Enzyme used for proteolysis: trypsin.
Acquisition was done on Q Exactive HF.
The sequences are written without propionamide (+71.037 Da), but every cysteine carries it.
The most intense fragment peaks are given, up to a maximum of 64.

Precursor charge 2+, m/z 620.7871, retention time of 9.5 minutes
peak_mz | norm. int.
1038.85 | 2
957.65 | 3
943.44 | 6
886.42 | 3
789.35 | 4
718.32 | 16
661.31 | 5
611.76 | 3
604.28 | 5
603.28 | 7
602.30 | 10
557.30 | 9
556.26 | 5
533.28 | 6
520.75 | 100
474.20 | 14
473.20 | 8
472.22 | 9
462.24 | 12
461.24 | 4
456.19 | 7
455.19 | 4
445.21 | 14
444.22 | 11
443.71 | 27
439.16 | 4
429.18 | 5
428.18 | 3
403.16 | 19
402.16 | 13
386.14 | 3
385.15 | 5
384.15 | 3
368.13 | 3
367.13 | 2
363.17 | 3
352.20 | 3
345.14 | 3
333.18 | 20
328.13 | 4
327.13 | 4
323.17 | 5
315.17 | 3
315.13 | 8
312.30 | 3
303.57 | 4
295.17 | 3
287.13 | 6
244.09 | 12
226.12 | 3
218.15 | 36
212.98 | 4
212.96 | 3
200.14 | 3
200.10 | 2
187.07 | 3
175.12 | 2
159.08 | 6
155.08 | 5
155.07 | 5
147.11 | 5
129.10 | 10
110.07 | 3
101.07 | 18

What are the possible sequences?
1) EAPGPAGGGGGGGGSR	almost certain

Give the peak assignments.
| m/z | ion |
|---|---|
| 520.75 | y14++ |
| 443.71 | y12++ |
| 718.32 | y10+ |
| 472.22 | y13++ |
| 943.44 | y13+ |
| 323.17 | internal APGP |
| 556.26 | y15++ |
| 604.28 | y8+ |
| 661.31 | y9+ |
| 789.35 | y11+ |
| 886.42 | y12+ |
| 226.12 | internal APG |
| 175.12 | y1+ |

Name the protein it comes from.
Telomerase RNA component interacting RNase (TRIR, F1MHW3), residues 61 to 76 (shared; other genes: 1).

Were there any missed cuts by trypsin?
No missed cleavages.

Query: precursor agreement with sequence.
Taking 620.7869 as the calculated m/z, the error equals +0.3 ppm.